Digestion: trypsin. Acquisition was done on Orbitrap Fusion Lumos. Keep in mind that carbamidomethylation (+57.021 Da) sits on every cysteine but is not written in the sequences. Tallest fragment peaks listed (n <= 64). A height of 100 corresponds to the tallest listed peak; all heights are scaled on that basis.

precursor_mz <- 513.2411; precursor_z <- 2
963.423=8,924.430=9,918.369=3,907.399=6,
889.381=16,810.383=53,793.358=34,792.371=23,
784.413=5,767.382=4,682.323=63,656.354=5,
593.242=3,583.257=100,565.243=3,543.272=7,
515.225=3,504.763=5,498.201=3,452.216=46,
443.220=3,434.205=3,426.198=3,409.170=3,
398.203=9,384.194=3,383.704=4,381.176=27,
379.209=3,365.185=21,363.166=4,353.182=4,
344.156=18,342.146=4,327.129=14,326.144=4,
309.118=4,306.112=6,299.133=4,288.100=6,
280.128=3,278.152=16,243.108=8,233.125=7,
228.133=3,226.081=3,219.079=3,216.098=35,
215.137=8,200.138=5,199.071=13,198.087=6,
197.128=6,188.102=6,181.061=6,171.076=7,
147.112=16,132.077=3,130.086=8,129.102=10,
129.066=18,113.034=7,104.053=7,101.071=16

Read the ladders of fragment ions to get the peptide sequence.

Precursor neutral mass is 1024.468 Da (m/z 513.2411, charge state 2+).

y ions: C-terminus first, starting mass water plus a proton (19.018):
y1 147.112: +128.094 = K
y2 278.152: +131.040 = M
y3 365.185: +87.033 = S
y4 452.216: +87.031 = S
y5 583.257: +131.041 = M
y6 682.323: +99.066 = V
y7 810.383: +128.060 = Q
y8 924.430: +114.047 = N
From the last y ion to the intact peptide (MH+): 101.04 = T

b series, N-terminal end first, starting from the mass of a proton (1.007):
b2 216.098: +215.091 = a gap that could be N + T, or Q + S
b3 344.156: +128.058 = Q
b4 443.220: +99.064 = V

It matches TNQVMSSMK, which is 1024.468 Da by calculation.

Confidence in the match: 99%
Peak annotations:
  583.257 y5
  682.323 y6
  810.383 y7
  452.216 y4
  216.098 b2
  793.358 y7-NH3
  792.371 y7-H2O
  365.185 y3
  344.156 b3
  101.071 immonium Q
  278.152 y2
  147.112 y1
  327.129 b3-NH3
  199.071 b2-NH3
  129.102 y1-H2O
  924.430 y8
  243.108 int(NQ)
  130.086 y1-NH3
  104.053 immonium M
  188.102 a2
  907.399 y8-NH3
  288.100 int(MSS-H2O)
  198.087 b2-H2O
  306.112 int(MSS)
  200.138 int(QV-CO)
  326.144 b3-H2O
  426.198 b4-NH3
  565.243 y5-H2O
  443.220 b4
  228.133 int(QV)
  434.205 y4-H2O
  219.079 int(MS)